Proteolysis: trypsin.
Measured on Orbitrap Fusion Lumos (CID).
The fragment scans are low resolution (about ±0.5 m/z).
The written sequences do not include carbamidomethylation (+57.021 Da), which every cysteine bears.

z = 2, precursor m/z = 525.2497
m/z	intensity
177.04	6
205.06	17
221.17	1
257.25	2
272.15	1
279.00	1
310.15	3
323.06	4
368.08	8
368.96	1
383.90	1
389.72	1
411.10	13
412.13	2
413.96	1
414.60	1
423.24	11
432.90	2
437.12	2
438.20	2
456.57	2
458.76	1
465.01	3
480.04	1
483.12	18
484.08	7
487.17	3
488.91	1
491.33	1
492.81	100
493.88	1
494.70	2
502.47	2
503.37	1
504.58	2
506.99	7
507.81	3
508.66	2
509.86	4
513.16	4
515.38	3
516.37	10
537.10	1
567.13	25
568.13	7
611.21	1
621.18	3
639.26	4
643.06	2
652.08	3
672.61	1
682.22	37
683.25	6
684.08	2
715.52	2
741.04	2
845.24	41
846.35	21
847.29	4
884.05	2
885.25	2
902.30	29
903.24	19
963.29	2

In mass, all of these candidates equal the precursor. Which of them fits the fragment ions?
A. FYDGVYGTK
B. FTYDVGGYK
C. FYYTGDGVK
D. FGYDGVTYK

D fits best.

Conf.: high, 99%
Annotated peaks: y7 at 845.24, y6 at 682.22, y8 at 902.30, y5 at 567.13, y7 M+1 at 846.35, b4 at 483.12, b2 at 205.06, y3 at 411.10, y7 2+ at 423.24, precursor-H2O 2+ at 516.37, b3 at 368.08, b4 M+1 at 484.08, y5 M+1 at 568.13, a2 at 177.04, y6 M+1 at 683.25, b6 at 639.26, b6-H2O at 621.18, y2 at 310.15, b4-H2O at 465.01, y3 M+1 at 412.13, b3 M+1 at 368.96